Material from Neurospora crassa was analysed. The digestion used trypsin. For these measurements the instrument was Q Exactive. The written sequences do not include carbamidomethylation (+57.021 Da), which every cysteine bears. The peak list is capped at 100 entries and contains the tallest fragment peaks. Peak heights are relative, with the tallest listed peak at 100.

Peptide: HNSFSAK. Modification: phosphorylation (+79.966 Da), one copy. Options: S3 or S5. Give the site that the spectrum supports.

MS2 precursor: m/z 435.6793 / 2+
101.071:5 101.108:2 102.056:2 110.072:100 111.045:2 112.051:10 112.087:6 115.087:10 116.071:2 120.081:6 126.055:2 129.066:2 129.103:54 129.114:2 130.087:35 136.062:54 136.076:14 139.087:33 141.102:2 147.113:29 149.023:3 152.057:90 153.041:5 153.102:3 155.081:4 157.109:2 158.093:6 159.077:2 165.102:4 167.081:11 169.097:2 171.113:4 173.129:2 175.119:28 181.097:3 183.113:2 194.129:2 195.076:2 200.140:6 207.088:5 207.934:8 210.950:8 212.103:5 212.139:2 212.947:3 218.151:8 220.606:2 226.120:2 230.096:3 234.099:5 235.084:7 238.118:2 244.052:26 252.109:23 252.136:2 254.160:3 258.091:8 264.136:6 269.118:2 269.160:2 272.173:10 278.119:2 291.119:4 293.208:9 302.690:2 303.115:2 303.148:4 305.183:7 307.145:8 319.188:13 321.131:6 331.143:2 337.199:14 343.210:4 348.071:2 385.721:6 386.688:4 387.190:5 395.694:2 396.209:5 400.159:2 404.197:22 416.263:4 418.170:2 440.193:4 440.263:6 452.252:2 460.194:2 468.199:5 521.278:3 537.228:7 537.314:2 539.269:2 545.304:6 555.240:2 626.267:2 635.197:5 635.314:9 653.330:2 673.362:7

The site of modification is S3; the peptide is HNS(ph)FSAK. Compatible with y3 at 305.183 and y4 at 452.252: S3. Not compatible: S5.

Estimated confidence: 99%
Assigned peaks: 101.108 (Imm-K); 110.072 (Imm-H); 120.081 (Imm-F); 129.103 (y1-H2O); 130.087 (y1-NH3); 147.113 (y1); 200.140 (y2-H2O); 218.151 (y2); 234.099 (b2-H2O); 235.084 (b2-NH3); 252.109 (b2); 278.119 (b5-H3PO4++); 305.183 (y3); 321.131 (b3-H3PO4); 386.688 (precursor-H3PO4++); 452.252 (y4); 468.199 (b4-H3PO4); 521.278 (y5-H3PO4); 626.267 (b6-H3PO4); 635.197 (b5-H2O); 635.314 (y6-H3PO4)